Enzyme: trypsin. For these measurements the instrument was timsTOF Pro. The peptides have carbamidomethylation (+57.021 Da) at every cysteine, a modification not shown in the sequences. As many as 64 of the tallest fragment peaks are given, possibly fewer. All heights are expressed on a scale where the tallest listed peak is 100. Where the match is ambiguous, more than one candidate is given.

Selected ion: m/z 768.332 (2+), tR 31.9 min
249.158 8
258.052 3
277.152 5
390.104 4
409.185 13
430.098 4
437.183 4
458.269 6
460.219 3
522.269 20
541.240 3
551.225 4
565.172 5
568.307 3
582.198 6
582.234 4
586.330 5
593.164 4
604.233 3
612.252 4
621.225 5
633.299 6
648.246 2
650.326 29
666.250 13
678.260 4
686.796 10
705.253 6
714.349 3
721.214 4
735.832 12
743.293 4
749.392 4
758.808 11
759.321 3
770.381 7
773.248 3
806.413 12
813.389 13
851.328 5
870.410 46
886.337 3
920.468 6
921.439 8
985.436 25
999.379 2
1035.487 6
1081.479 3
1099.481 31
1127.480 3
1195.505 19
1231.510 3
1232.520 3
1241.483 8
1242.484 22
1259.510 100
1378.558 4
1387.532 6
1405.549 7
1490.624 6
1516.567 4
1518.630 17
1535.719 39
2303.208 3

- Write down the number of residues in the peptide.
  The peptide is 12 residues long.

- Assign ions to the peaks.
  409.185 (y3) | 522.269 (y4) | 650.326 (y5) | 813.389 (y6) | 870.410 (y7) | 985.436 (y8) | 1099.481 (y9) | 1259.510 (y10) | 686.796 (y11 2+) | 277.152 (b2) | 437.183 (b3) | 551.225 (b4) | 666.250 (b5) | 886.337 (b7) | 1127.480 (b9) | 458.269 (y4-CH4SO) | 586.330 (y5-CH4SO) | 633.299 (y5-NH3) | 749.392 (y6-CH4SO) | 806.413 (y7-CH4SO) | 921.439 (y8-CH4SO) | 1035.487 (y9-CH4SO) | 1081.479 (y9-H2O) | 541.240 (y9-H2O 2+) | 1195.505 (y10-CH4SO) | 1242.484 (y10-NH3) | 648.246 (b5-H2O) | 249.158 (a2) | 759.321 (prec-H2O 2+) | 390.104 (internal CND)

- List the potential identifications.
  YICNDGYQIM(ox)SR (prob. 99%)